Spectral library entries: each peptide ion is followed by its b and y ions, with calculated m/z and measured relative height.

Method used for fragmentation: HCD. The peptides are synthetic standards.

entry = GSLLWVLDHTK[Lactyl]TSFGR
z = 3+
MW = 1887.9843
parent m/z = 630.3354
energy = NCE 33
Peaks
258.145   10000 [b3] | 666.849   3889 [y11²⁺] | 759.889   3293 [y12²⁺] | 868.452   3164 [y7]
617.315   2474 [y10²⁺] | 175.119   2424 [y1] | 567.289   1832 [y5] | 1233.622   1501 [y10]
816.431   1460 [y13²⁺] | 1120.538   1459 [y9] | 767.405   1393 [y6] | 1005.511   1378 [y8]
503.259   1194 [y8²⁺] | 466.241   1132 [y4] | 232.140   961 [y2] | 371.229   845 [b4]
145.061   381 [b2]

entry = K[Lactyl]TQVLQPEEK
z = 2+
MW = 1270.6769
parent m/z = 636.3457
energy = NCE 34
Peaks
502.251   10000 [y4] | 147.113   4282 [y1] | 276.155   3765 [y2] | 743.393   2200 [y6]
430.230   1819 [b3] | 970.520   1816 [y8] | 842.462   1810 [y7] | 302.171   978 [b2]
1071.568   970 [y9] | 630.309   497 [y5] | 642.382   341 [b5]

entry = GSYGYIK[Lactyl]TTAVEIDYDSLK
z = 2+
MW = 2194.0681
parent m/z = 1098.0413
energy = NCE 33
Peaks
147.113   10000 [y1] | 1354.674   6157 [y12] | 1213.610   5303 [b11] | 982.473   4780 [y8]
625.319   4451 [y5] | 365.146   4001 [b4] | 1554.790   3521 [y13] | 740.346   3491 [y6]
1253.626   3108 [y11] | 1152.578   3044 [y10] | 347.229   3027 [y3] | 260.197   2773 [y2]

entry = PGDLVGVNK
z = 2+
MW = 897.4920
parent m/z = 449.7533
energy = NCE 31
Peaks
801.446   10000 [y8] | 270.108   8071 [b3] | 261.156   6777 [y2] | 417.246   6445 [y4]
383.193   4514 [b4] | 155.081   3931 [b2] | 516.314   3794 [y5] | 147.113   3149 [y1]
744.425   2695 [y7] | 629.398   1792 [y6] | 482.261   1487 [b5] | 539.282   1302 [b6]
360.224   745 [y3] | 638.351   609 [b7] | 401.227   160 [y8²⁺] | 752.394   156 [b8]
315.203   98 [y6²⁺] | 258.661   45 [y5²⁺]

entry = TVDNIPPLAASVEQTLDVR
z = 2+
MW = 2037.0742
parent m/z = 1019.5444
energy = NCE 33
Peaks
1495.812   10000 [y14] | 748.409   7598 [y14²⁺] | 274.187   3774 [y2] | 175.119   2224 [y1]
430.193   2214 [b4] | 1117.585   2025 [y10] | 1398.759   1760 [y13] | 201.123   1687 [b2]
1188.622   1488 [y11] | 543.277   1278 [b5] | 1046.548   1246 [y9] | 1301.706   829 [y12]
316.150   767 [b3] | 959.516   623 [y8] | 731.405   615 [y6] | 389.214   586 [y3]
860.447   548 [y7]

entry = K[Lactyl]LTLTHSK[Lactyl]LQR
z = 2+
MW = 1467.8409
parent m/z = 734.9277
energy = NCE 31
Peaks
1155.648   10000 [y9] | 175.119   8696 [y1] | 941.516   8037 [y7] | 415.255   6621 [b3]
1054.600   4915 [y8] | 314.207   4856 [b2] | 703.410   4150 [y5] | 840.469   3694 [y6]
578.328   2957 [y9²⁺] | 471.262   2820 [y7²⁺] | 303.178   2705 [y2] | 527.804   1929 [y8²⁺]
1268.732   1504 [y10] | 416.262   1351 [y3] | 528.339   1328 [b4] | 616.378   1261 [y4]
634.870   1202 [y10²⁺] | 1166.678   637 [b9] | 420.738   587 [y6²⁺] | 853.478   523 [b7]
647.872   396 [b10²⁺] | 527.301   330 [b8²⁺] | 1053.594   241 [b8]

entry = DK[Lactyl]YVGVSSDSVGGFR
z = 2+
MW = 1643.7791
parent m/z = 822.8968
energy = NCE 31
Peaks
175.119   10000 [y1] | 316.150   4277 [b2] | 1067.512   3806 [y11] | 479.214   3618 [b3]
1166.580   2263 [y12] | 911.422   2208 [y9] | 1329.643   1804 [y13] | 622.331   1194 [y6]
1010.490   1145 [y10] | 824.390   662 [y8] | 737.358   550 [y7] | 379.209   424 [y3]
635.304   383 [b5] | 534.259   364 [y11²⁺] | 436.230   305 [y4] | 512.235   304 [b9²⁺]
734.372   249 [b6] | 322.187   174 [y2] | 456.215   140 [y9²⁺] | 821.404   131 [b7]
1110.495   109 [b10] | 535.299   47 [y5]

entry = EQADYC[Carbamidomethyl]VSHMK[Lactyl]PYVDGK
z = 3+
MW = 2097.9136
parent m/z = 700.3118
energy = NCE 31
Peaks
678.346   10000 [y6] | 204.134   6685 [y2] | 319.161   4988 [y3] | 258.108   3088 [b2]
418.230   2788 [y4] | 147.113   2644 [y1] | 617.300   2178 [y10²⁺] | 1146.561   1715 [y9]
666.834   1603 [y11²⁺] | 878.462   1571 [y7] | 1009.502   1318 [y8] | 1233.593   1204 [y10]
573.784   1050 [y9²⁺] | 581.293   228 [y5] | 841.353   141 [b13²⁺] | 1332.662   123 [y11]
885.895   37 [y14²⁺] | 866.335   27 [b7]

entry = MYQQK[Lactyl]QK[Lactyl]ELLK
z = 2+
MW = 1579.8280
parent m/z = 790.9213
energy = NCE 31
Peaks
147.113   10000 [y1] | 260.197   5439 [y2] | 830.498   4573 [y6] | 1030.614   4280 [y7]
423.170   4233 [b3] | 1158.673   3928 [y8] | 702.440   3843 [y5] | 440.205   3518 [b6²⁺]
295.111   3027 [b2] | 502.324   2656 [y4] | 373.281   2356 [y3] | 1286.731   2063 [y9]
551.228   1927 [b4] | 579.840   1511 [y8²⁺] | 1079.519   1475 [b7] | 751.344   1466 [b5]
515.811   1100 [y7²⁺] | 725.401   1006 [y10²⁺] | 540.263   665 [b7²⁺] | 376.176   483 [b5²⁺]
1208.562   116 [b8] | 1321.646   96 [b9] | 604.784   96 [b8²⁺] | 1434.730   81 [b10]
1449.795   49 [y10]

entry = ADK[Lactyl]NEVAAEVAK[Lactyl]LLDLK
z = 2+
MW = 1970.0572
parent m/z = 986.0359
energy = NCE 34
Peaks
1242.730   10000 [y11] | 387.187   9429 [b3] | 601.392   6343 [y5] | 260.197   5708 [y2]
147.113   5591 [y1] | 630.273   4736 [b5] | 488.308   4343 [y4] | 971.614   3770 [y8]
872.545   3525 [y7] | 1341.799   3435 [y12] | 801.508   3325 [y6] | 1171.693   3184 [y10]
375.224   3096 [y3] | 1100.656   2930 [y9] | 501.230   1779 [b4] | 187.071   1738 [b2]
729.341   1549 [b6]

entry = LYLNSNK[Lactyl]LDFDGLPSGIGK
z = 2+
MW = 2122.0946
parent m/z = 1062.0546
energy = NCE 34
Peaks
558.325   10000 [y6] | 277.155   3118 [b2] | 204.134   2037 [y2] | 1105.552   1969 [y11]
728.430   1887 [y8] | 1218.636   1565 [y12] | 990.525   1099 [y10] | 374.240   1060 [y4]
843.457   912 [y9] | 147.113   706 [y1] | 461.272   645 [y5] | 317.218   523 [y3]
905.473   517 [b7] | 671.409   463 [y7] | 390.239   459 [b3] | 1532.796   451 [y14]
1418.753   427 [y13] | 1619.828   363 [y15] | 1733.870   323 [y16] | 504.282   150 [b4]
705.357   132 [b6]

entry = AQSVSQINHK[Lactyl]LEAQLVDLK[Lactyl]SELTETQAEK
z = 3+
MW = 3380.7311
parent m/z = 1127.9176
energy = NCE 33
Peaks
1135.548   10000 [y10] | 147.113   5347 [y1] | 1335.664   4844 [y11] | 200.103   4829 [b2]
1563.775   4646 [y13] | 1278.680   3325 [b11] | 576.299   3193 [y5] | 919.473   3086 [y8]
705.341   2490 [y6] | 704.365   2482 [b12²⁺] | 860.455   2444 [b15²⁺] | 1048.516   2412 [y9]
1407.723   2333 [b12] | 803.913   2242 [b14²⁺]

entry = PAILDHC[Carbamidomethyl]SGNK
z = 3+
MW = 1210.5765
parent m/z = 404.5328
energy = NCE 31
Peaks
405.209   10000 [y4] | 169.097   7988 [b2] | 557.769   4675 [y10²⁺] | 522.251   4119 [y9²⁺]
465.709   4050 [y8²⁺] | 565.240   3806 [y5] | 817.326   3125 [y7] | 147.113   2896 [y1]
351.653   2581 [y6²⁺] | 930.410   2363 [y8] | 702.299   2180 [y6] | 409.167   1896 [y7²⁺]
510.292   1869 [b5] | 282.181   1730 [b3] | 318.177   1053 [y3] | 324.179   728 [b6²⁺]
261.156   716 [y2] | 283.124   646 [y5²⁺] | 395.265   443 [b4] | 647.351   434 [b6]
447.711   286 [b8²⁺] | 476.221   180 [b9²⁺] | 533.243   170 [b10²⁺] | 951.435   167 [b9]

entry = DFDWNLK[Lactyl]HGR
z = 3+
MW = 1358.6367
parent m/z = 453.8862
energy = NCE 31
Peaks
549.278   10000 [y8²⁺] | 369.199   6392 [y3] | 569.315   5068 [y4] | 491.764   4905 [y7²⁺]
796.442   4880 [y6] | 398.725   3713 [y6²⁺] | 682.399   3708 [y5] | 232.140   3057 [y2]
263.103   2952 [b2] | 175.119   1652 [y1] | 341.703   878 [y5²⁺] | 378.130   849 [b3]
285.161   820 [y4²⁺] | 185.103   579 [y3²⁺] | 622.812   233 [y9²⁺] | 1097.549   60 [y8]
564.209   44 [b4] | 982.522   31 [y7]